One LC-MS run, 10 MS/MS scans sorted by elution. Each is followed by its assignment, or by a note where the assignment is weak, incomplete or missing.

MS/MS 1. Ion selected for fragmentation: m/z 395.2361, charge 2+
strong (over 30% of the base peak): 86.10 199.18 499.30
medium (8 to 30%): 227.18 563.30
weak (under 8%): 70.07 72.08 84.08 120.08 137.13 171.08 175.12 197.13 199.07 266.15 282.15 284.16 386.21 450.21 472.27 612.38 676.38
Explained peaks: 175.12 = y1, 563.30 = y5, 282.15 = y5^2+, 676.38 = y6, 227.18 = b2, 499.30 = y5-CH4SO, 612.38 = y6-CH4SO, 199.18 = a2, 86.10 = immonium L/I
First choice: LIALGM(+15.99)R (outside chance, 25%) or another sequence or form (favoured, 75%)

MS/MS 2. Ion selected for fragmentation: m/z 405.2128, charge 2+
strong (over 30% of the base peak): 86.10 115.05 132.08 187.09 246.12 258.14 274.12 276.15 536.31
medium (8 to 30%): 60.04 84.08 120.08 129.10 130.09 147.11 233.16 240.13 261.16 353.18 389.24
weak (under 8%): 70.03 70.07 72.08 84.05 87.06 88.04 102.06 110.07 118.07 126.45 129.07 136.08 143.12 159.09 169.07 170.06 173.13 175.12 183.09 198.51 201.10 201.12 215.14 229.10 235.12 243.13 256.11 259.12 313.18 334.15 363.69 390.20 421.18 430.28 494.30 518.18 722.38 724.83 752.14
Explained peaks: nothing assigned
First choice: no confident match

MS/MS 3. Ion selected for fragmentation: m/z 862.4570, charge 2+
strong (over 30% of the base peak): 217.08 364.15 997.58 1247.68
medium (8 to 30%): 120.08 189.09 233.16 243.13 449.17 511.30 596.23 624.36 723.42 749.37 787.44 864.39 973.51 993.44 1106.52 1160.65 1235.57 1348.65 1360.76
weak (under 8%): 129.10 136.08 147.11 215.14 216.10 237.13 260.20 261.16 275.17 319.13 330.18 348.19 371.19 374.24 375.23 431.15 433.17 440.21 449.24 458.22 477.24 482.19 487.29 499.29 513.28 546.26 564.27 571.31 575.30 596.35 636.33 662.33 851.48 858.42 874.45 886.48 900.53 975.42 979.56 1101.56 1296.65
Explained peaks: nothing assigned
First choice: unknown

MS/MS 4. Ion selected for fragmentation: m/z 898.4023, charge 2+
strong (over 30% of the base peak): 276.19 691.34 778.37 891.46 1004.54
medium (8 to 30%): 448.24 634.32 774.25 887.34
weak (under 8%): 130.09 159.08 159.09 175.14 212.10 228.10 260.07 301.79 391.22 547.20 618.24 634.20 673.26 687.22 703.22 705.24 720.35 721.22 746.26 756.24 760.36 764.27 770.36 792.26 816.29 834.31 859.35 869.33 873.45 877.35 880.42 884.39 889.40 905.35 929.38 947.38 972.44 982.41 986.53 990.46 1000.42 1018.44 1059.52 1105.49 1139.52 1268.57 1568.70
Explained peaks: nothing assigned
First choice: not identified

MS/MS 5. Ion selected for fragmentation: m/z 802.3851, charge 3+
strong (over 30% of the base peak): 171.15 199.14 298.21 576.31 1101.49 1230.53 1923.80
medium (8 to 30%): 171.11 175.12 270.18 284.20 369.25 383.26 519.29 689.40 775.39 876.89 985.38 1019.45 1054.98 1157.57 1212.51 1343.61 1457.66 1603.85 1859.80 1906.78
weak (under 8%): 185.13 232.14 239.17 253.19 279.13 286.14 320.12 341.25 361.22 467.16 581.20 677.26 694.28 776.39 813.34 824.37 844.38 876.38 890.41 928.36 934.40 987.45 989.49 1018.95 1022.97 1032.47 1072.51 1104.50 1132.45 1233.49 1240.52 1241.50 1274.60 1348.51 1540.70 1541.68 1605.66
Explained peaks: nothing assigned
First choice: none found

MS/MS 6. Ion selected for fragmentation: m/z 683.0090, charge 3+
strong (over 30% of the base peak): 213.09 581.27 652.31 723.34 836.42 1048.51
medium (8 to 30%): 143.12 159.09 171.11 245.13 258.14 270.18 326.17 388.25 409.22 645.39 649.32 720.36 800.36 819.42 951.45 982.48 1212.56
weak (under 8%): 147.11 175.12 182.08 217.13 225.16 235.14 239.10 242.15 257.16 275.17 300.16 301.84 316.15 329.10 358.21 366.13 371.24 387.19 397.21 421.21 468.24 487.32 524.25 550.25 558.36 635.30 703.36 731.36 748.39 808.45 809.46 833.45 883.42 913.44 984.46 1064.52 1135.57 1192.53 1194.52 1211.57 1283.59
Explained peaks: nothing assigned
First choice: unassigned

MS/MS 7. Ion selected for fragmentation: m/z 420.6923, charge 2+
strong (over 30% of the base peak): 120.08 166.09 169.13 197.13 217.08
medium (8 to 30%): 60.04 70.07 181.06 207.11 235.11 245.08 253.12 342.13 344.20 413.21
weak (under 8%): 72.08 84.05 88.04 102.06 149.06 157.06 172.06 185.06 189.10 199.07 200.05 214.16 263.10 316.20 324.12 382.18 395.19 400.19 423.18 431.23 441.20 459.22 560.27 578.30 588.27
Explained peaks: nothing assigned
First choice: not identified

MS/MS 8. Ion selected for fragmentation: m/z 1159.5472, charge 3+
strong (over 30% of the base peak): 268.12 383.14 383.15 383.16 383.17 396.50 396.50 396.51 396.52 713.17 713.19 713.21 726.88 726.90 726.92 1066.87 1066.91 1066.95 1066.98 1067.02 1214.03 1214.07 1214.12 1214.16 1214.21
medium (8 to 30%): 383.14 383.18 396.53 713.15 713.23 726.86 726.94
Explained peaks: nothing assigned
First choice: no confident match

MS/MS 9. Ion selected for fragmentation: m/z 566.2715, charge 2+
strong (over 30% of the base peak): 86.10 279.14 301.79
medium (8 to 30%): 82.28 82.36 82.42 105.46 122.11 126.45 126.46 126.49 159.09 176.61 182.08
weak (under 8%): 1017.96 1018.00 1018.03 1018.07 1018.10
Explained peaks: nothing assigned
First choice: unassigned

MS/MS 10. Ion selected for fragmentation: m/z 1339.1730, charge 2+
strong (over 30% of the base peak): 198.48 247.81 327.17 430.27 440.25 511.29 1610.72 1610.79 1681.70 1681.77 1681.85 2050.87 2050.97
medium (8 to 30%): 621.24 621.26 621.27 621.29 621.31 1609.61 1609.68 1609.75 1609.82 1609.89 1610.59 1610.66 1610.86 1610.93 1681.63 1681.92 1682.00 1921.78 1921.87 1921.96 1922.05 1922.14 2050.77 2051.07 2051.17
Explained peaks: nothing assigned
First choice: not identified

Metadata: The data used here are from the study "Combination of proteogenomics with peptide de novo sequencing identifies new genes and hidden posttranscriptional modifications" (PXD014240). The analysed material came from Sordaria macrospora. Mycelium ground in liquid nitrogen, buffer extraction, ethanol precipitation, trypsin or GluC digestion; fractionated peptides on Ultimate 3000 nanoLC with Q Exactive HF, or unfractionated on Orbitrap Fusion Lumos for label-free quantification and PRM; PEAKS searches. Enzymatic digestion was performed using trypsin.